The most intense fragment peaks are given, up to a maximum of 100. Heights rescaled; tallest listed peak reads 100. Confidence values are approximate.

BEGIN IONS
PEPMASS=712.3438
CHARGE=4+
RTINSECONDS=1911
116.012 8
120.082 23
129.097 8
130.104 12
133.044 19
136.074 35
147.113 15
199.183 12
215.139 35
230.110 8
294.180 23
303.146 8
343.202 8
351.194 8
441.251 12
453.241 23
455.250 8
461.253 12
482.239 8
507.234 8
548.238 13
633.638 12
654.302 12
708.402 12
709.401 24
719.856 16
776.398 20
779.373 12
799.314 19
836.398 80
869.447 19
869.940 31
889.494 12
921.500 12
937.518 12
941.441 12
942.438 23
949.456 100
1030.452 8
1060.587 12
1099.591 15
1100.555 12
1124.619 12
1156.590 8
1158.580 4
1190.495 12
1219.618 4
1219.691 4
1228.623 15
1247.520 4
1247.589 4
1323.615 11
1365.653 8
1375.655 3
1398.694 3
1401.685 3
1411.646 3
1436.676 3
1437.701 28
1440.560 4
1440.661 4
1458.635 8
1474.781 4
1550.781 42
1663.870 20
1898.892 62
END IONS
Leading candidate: IKVDYC(+57.02)GIC(+57.02)GSDLHEYLDGPIFFK
Confidence in the match: highly likely
Formula: C130H192N30O38S2
Calculated mass: 2845.3455 Da
Precursor error: +0.2 ppm
Cleavages seen: 9 of 23
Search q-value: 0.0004
Residues the ladder does not order: I1-C6, C9-H14, Y16-D18, G19-I21
Annotation: y1 at 147.113 | y2 at 294.180 | y3 at 441.251 | y6 at 708.402 | y9 at 1099.591 | y10 at 1228.623 | y16++ at 949.456 | b6 at 779.373 | b7 at 836.398 | Imm-F at 120.082 | Imm-C(cam) at 133.044 | Imm-Y at 136.074

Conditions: Sample conditions: organism: Schwanniomyces etchellsii; strain: CECT 11406; material: yeast cells. Digested with trypsin. Run on TripleTOF 6600+.